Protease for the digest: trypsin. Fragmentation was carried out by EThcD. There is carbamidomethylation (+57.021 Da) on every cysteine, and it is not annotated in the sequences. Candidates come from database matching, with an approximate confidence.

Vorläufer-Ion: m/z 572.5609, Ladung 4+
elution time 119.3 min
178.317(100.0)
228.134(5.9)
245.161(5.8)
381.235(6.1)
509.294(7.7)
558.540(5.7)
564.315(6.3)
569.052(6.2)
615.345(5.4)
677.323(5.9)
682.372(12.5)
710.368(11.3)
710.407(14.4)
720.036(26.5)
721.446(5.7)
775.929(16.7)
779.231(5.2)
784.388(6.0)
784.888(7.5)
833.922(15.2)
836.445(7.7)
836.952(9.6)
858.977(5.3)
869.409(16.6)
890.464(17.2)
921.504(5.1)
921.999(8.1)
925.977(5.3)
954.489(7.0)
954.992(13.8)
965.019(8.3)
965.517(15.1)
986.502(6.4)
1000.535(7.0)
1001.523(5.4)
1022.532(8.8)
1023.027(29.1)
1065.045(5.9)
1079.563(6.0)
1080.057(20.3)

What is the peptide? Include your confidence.
INDSLGHDAGDQLLTVLAGHIK (prob. 90%)

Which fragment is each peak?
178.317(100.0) ?
228.134(5.9) b2
245.161(5.8) c2
381.235(6.1) z3
509.294(7.7) z5
558.540(5.7) ?
564.315(6.3) ?
569.052(6.2) ?
615.345(5.4) ?
677.323(5.9) c13++
682.372(12.5) ?
710.368(11.3) ?
710.407(14.4) z14++
720.036(26.5) ?
721.446(5.7) z7
775.929(16.7) y15++
779.231(5.2) ?
784.388(6.0) c15++
784.888(7.5) c15++ M+1
833.922(15.2) c16++
836.445(7.7) z16++
836.952(9.6) z16++ M+1
858.977(5.3) ?
869.409(16.6) c8
890.464(17.2) c17++
921.504(5.1) z18++
921.999(8.1) z18++ M+1
925.977(5.3) c18++
954.489(7.0) c19++
954.992(13.8) c19++ M+1
965.019(8.3) z19++
965.517(15.1) z19++ M+1
986.502(6.4) ?
1000.535(7.0) ?
1001.523(5.4) ?
1022.532(8.8) z20++
1023.027(29.1) c20++
1065.045(5.9) ?
1079.563(6.0) c21++
1080.057(20.3) ?

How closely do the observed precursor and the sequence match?
The error is +7.7 ppm, given a calculated m/z of 572.5565.

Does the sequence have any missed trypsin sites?
None were missed.